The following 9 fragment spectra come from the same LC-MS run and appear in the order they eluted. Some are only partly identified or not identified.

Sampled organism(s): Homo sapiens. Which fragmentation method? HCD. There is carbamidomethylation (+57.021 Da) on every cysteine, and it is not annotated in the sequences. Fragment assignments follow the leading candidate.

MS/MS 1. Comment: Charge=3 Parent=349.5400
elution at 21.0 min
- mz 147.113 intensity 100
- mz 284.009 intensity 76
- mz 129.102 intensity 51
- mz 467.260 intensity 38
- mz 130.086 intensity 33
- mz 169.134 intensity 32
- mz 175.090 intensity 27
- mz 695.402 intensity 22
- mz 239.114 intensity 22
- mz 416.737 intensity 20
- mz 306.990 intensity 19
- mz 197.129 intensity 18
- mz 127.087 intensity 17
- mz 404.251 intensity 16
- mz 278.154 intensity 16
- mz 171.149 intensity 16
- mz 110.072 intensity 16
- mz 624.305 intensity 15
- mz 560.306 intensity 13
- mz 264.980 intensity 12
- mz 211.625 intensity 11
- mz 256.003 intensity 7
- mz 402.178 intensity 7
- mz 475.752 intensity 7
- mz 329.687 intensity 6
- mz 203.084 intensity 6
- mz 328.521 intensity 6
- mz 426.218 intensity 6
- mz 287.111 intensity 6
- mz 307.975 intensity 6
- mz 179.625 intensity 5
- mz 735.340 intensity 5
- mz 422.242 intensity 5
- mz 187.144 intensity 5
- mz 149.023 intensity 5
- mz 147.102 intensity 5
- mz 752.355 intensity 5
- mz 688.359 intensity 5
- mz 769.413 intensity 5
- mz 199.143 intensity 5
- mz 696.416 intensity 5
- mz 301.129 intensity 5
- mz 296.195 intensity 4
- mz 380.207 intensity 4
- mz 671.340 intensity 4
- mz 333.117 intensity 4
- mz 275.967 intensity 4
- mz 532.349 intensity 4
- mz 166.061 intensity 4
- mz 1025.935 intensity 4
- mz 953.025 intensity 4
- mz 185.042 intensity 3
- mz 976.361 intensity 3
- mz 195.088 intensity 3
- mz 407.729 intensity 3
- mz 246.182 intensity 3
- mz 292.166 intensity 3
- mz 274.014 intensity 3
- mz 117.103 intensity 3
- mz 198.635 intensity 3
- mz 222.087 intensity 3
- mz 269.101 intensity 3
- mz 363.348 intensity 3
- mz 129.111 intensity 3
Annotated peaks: y1 147.113, y2 246.182, y4 404.251, y5 532.349, y6 695.402, y7++ 416.737, y8++ 467.260, y1-H2O 129.102, y1-NH3 130.086, y7-H2O++ 407.729, b2-H2O 197.129, a2 187.144, int. THY 402.178, immonium H 110.072
Top hit: LTHYKSAVK (0.90)

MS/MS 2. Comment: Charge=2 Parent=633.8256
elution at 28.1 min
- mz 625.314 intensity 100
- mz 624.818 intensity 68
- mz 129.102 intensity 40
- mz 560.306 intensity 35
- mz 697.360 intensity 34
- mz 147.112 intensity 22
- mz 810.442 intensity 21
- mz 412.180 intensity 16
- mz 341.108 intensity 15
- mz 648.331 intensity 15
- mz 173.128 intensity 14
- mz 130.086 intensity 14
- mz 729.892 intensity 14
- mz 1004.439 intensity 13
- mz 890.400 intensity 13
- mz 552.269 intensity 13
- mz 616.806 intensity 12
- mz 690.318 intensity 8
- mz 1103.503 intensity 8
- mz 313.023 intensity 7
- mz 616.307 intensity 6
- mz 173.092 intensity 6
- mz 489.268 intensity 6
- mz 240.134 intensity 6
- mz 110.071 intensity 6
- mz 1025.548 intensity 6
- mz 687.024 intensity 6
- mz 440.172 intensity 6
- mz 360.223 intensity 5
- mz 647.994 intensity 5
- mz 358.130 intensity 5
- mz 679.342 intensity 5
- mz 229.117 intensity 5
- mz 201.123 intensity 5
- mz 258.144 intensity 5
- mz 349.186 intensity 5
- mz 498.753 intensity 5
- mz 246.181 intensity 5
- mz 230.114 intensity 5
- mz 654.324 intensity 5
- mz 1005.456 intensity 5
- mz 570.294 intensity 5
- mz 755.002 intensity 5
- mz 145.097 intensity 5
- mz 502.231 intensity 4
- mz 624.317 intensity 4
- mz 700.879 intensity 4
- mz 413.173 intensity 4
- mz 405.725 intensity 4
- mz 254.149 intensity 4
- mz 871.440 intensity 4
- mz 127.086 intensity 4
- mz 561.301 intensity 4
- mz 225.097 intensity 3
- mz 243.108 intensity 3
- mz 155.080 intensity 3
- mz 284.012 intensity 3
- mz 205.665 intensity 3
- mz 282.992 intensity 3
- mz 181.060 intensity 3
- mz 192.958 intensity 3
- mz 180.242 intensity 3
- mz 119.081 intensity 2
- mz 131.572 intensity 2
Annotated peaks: y1 147.112, y2 246.181, y3 360.223, y4 489.268, y5 560.306, y6 697.360, y6++ 349.186, y7 810.442, y7++ 405.725, b2 243.108, b3 358.130, b5 570.294, y1-H2O 129.102, y1-NH3 130.086, y6-H2O 679.342, b2-H2O 225.097, b3-NH3 341.108, b4-NH3 440.172, b5-H2O 552.269, b6-NH3 690.318, b8-NH3 890.400, b9-NH3 1004.439, b9-H2O++ 502.231, b10-NH3 1103.503, precursor-H2O++ 624.818, precursor-NH3++ 625.314, immonium H 110.071
Top hit: QNDVLHAENVK (0.99)

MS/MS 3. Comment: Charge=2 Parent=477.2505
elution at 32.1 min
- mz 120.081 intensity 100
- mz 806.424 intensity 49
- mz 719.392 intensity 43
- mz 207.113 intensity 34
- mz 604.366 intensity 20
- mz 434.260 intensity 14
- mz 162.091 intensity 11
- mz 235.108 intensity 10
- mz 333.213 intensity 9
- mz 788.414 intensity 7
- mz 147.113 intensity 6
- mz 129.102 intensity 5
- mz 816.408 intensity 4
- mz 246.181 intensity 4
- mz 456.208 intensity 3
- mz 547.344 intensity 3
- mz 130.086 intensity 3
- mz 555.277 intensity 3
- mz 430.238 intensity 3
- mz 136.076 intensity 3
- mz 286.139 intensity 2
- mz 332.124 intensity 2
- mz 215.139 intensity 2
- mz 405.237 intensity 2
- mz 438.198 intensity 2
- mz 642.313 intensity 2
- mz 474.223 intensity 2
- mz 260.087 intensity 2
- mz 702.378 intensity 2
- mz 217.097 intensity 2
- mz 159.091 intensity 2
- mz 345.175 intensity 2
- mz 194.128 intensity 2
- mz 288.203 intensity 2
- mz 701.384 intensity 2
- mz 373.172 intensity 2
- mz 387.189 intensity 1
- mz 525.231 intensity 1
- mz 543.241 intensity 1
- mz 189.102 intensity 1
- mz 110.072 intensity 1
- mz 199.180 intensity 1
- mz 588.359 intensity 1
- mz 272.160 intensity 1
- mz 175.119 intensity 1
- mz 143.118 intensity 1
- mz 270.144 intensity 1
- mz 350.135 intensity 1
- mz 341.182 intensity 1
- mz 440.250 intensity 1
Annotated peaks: y1 147.113, y2 246.181, y3 333.213, y4 434.260, y5 547.344, y6 604.366, y7 719.392, y8 806.424, b2 235.108, b3 350.135, y1-H2O 129.102, y1-NH3 130.086, y7-H2O 701.384, y8-H2O 788.414, b2-H2O 217.097, b3-H2O 332.124, a2 207.113, int. IT 215.139, int. SDG 260.087, int. GIT 272.160, int. DGI 286.139, int. SDGI 373.172, int. DGIT 387.189, immonium F 120.081
Top hit: FSDGITSVK (0.99)

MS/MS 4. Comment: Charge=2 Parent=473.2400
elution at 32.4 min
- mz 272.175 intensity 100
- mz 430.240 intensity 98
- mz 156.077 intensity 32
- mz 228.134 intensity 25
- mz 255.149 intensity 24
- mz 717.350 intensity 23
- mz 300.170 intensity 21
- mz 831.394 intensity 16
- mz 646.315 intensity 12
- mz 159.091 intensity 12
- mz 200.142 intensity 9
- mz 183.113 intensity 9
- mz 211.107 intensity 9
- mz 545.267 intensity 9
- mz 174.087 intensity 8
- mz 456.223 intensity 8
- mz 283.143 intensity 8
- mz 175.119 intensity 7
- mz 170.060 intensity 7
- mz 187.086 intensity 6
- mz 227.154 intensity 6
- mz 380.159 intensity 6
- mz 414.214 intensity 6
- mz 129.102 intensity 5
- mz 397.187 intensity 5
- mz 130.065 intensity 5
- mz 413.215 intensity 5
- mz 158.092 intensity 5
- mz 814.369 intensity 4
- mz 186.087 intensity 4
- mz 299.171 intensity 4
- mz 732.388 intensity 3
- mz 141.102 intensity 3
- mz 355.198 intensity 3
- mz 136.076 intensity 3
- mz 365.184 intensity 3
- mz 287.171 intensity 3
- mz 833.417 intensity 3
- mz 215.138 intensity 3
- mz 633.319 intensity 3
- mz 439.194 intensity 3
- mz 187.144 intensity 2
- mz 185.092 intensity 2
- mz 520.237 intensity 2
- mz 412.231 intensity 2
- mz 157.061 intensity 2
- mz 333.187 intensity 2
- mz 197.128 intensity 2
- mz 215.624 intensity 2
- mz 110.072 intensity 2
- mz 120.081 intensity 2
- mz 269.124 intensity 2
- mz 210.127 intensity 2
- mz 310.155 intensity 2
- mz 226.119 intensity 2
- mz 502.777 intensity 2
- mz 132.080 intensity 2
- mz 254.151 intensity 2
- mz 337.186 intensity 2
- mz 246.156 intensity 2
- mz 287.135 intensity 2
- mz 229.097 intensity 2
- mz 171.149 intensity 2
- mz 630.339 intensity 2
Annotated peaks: y1 175.119, y2 246.156, y3 333.187, y4 430.240, y4++ 215.624, y5 545.267, y6 646.315, y7 717.350, y8 831.394, b2 228.134, b3 299.171, y1-NH3 158.092, y4-H2O 412.231, y4-NH3 413.215, y8-NH3 814.369, b2-NH3 211.107, a2 200.142, int. PS 185.092, int. NA 186.087, int. NAT-H2O 269.124, int. NAT 287.135
Top hit: INATDPSAR selected as M+1 (0.90)

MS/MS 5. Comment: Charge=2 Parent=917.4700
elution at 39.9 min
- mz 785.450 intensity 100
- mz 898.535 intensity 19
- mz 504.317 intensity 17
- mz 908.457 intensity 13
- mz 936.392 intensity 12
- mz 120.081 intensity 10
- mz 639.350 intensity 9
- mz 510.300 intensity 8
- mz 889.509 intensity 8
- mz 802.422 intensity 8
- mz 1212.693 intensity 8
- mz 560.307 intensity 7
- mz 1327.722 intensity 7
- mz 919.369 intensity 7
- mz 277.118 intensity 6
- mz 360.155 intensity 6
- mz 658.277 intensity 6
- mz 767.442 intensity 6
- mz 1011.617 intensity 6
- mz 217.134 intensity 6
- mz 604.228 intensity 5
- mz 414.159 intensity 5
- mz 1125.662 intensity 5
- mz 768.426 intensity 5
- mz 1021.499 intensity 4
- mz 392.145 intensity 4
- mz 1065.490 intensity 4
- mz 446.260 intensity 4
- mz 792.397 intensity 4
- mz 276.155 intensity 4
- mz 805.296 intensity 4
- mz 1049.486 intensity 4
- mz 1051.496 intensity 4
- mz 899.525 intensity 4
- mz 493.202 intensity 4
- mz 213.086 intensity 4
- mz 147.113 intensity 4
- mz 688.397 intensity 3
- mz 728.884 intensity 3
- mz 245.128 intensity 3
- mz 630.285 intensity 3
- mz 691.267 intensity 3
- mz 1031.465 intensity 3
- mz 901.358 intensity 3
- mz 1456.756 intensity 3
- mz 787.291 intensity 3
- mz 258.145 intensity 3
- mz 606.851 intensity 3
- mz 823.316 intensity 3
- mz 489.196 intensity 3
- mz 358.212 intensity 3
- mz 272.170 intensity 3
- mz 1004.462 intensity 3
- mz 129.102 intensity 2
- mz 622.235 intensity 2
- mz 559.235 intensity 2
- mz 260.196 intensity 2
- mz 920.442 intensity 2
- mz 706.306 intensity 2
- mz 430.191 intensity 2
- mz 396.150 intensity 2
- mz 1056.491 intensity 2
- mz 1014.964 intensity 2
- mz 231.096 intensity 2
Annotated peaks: y4 560.307, y5 688.397, y6 785.450, y7 898.535, y8 1011.617, y9 1125.662, y10 1212.693, y10++ 606.851, y11 1327.722, y12 1456.756, y12++ 728.884, y13++ 802.422, b2 231.096, b5 622.235, b7 823.316, b8 936.392, b9 1049.486, y6-H2O 767.442, y6-NH3 768.426, b2-H2O 213.086, b3-H2O 360.155, b4-H2O 489.196, b5-H2O 604.228, b7-H2O 805.296, b8-NH3 919.369, b9-H2O 1031.465, precursor-H2O++ 908.457, int. KE 258.145, int. FE 277.118, int. FED 392.145, int. DSNL 430.191, immonium F 120.081
Top hit: ETFEDSNLIPKEILW (0.99)

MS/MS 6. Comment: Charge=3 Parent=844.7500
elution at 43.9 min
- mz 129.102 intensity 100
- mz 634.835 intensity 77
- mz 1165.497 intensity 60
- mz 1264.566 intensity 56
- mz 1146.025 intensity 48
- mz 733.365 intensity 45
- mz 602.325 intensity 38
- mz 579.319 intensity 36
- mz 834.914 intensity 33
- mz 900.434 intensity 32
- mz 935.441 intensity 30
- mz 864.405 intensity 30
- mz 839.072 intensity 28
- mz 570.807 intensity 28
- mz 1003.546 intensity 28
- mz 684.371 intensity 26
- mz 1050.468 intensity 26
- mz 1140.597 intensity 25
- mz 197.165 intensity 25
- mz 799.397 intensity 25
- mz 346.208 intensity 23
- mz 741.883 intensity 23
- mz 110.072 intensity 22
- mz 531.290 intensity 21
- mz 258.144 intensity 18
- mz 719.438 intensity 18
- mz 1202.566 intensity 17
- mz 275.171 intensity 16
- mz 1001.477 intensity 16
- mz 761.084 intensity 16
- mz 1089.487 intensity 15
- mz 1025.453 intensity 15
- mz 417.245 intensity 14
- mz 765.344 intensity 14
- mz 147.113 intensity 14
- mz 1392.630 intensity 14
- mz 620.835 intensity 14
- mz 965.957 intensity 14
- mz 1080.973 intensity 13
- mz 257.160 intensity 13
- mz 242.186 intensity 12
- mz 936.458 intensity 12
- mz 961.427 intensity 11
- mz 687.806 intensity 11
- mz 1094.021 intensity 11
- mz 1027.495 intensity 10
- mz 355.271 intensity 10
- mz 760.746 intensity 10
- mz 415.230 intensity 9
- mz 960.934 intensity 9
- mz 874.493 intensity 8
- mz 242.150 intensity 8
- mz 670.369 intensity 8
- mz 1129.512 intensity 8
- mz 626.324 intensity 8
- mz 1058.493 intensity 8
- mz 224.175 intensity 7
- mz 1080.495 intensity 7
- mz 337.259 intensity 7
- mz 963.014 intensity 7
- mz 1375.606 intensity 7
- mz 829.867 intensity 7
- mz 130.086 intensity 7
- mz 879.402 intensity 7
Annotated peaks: y1 147.113, y2 275.171, y3 346.208, y4 417.245, y5 531.290, y6 602.325, y7 733.365, y8 864.405, y9 935.441, y10 1050.468, y11 1165.497, y12 1264.566, y13 1392.630, y14++ 765.344, y15++ 829.867, y16++ 879.402, y17++ 960.934, y18++ 1025.453, y19++ 1089.487, y20++ 1146.025, y21++ 1202.566, b2 242.186, b3 355.271, b8 1003.546, b9 1140.597, b9++ 570.807, b10++ 634.835, b11++ 684.371, b12++ 741.883, b13++ 799.397, b14++ 834.914, b15++ 900.434, b16++ 965.957, b17++ 1001.477, b18++ 1058.493, b19++ 1094.021, y1-H2O 129.102, y1-NH3 130.086, y2-H2O 257.160, y2-NH3 258.144, y13-NH3 1375.606, y13-H2O++ 687.806, y19-NH3++ 1080.973, b2-H2O 224.175, b3-H2O 337.259, b10-NH3++ 626.324, precursor-NH3+++ 839.072, int. LQ 242.150, immonium H 110.072, y17++ isotope 961.427
Top hit: KILQEYVEHQVDDAMMANAAQK (0.90)

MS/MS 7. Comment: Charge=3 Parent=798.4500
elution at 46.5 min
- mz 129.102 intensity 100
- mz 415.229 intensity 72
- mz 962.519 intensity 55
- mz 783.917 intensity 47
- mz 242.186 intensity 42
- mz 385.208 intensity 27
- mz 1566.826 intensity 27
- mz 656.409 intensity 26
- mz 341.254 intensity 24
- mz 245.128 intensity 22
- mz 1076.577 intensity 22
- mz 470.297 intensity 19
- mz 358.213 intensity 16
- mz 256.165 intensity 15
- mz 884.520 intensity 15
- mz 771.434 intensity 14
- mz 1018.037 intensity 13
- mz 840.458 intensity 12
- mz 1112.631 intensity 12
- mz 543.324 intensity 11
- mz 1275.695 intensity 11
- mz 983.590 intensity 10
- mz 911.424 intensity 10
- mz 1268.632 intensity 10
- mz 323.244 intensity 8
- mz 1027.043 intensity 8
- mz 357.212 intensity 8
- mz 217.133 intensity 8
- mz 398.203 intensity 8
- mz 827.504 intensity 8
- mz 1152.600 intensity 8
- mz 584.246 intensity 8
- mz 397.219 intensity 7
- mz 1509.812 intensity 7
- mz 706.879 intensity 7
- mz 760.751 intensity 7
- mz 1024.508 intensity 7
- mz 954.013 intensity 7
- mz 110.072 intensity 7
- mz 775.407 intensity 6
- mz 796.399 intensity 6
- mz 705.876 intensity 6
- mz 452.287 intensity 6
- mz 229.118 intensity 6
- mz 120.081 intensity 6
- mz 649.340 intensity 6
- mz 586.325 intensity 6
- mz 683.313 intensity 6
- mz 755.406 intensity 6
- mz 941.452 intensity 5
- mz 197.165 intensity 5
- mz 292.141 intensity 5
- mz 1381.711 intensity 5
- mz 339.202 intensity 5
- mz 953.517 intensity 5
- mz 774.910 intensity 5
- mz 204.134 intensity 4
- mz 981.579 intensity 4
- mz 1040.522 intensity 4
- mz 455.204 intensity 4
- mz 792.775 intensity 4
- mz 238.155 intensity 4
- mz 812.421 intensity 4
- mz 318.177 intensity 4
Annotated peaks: y2 204.134, y3 318.177, y4 415.229, y5 543.324, y6 656.409, y7 771.434, y8 884.520, y9 983.590, y10 1112.631, y11 1275.695, y12++ 706.879, y14 1566.826, y14++ 783.917, y15++ 840.458, y17++ 962.519, y18++ 1027.043, y19++ 1076.577, y20+++ 760.751, b2 242.186, b3 341.254, b4 470.297, b7 827.504, b9 981.579, b12++ 705.876, b13 1509.812, b13++ 755.406, y1-H2O 129.102, y4-H2O 397.219, y4-NH3 398.203, y14-H2O++ 774.910, y14-NH3++ 775.407, y17-H2O++ 953.517, y17-NH3++ 954.013, y18-H2O++ 1018.037, b3-H2O 323.244, b4-H2O 452.287, precursor-NH3+++ 792.775, int. PF-CO 217.133, int. VE 229.118, int. PF 245.128, int. PGH 292.141, int. KVE-H2O 339.202, int. KVE 357.212, int. PFL 358.213, int. PGHY 455.204, int. PGHYE 584.246, int. PGHYEV 683.313, immonium H 110.072, immonium F 120.081
Top hit: LKVEPFLPGHYEVLDLKPNGK (0.90)

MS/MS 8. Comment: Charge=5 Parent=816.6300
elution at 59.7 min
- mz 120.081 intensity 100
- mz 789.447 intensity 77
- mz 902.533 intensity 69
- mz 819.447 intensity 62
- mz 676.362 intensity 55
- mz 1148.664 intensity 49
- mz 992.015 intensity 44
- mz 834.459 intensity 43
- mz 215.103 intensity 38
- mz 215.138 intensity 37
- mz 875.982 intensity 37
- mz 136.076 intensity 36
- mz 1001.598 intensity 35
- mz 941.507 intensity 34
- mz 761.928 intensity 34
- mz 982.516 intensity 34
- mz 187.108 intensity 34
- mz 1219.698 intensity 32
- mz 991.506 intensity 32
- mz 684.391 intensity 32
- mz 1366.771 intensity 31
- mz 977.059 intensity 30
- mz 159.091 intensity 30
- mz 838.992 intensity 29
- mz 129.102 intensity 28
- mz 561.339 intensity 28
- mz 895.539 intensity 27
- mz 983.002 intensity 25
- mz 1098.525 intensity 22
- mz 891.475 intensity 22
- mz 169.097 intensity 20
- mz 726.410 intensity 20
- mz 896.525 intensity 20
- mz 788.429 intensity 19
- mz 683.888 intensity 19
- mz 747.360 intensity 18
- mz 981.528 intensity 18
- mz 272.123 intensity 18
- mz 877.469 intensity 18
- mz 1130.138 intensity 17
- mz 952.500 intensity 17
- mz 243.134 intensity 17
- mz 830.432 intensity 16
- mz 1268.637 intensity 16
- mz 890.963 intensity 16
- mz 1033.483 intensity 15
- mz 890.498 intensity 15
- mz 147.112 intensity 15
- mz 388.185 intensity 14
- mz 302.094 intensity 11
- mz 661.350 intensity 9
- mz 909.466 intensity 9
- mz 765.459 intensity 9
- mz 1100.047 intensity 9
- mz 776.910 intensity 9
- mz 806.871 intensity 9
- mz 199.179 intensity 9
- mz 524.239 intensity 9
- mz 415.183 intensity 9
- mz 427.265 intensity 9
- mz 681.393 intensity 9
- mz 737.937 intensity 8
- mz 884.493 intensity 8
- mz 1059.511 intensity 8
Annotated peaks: y1 147.112, y5 561.339, y6 676.362, y7 789.447, y8 902.533, y9 1001.598, y10 1148.664, y11 1219.698, y12 1366.771, y12++ 683.888, y14++ 761.928, y15++ 819.447, y16++ 875.982, y17++ 941.507, b3 302.094, b4 415.183, y1-H2O 129.102, b11-H2O++ 661.350, int. TI 215.138, int. EI 243.134, int. DGV 272.123, immonium F 120.081, immonium Y 136.076
Top hit: DGEIILHLYDK[Acetyl]GGIEQTICMLDGVFAFVLLDTANKK (0.75) / [Acetyl]-DGEIILHLYDKGGIEQTICMLDGVFAFVLLDTANKK (0.15)

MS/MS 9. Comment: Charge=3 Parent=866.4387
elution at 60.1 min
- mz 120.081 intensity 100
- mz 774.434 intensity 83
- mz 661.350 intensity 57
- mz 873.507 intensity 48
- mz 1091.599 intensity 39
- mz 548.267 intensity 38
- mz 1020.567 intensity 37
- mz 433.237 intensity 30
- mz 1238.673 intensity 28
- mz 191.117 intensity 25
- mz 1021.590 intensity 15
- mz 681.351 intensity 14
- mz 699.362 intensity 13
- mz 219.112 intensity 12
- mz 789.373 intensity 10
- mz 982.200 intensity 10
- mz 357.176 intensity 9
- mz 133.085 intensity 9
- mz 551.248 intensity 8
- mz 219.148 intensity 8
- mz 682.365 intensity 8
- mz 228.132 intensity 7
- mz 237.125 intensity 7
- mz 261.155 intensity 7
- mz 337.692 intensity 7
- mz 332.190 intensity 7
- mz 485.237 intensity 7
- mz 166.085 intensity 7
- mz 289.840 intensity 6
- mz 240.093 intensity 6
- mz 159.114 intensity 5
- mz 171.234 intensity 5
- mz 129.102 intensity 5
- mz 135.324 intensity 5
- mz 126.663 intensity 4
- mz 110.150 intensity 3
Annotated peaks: y2 261.155, y3 332.190, y4 433.237, y5 548.267, y6 661.350, y7 774.434, y8 873.507, y9 1020.567, y10 1091.599, y11 1238.673, y1-H2O 129.102, int. FA-CO 191.117, int. FA 219.112, immonium F 120.081
Top hit: [Acetyl]-GIEQTICMLDGVFAFVLLDTANK (0.90)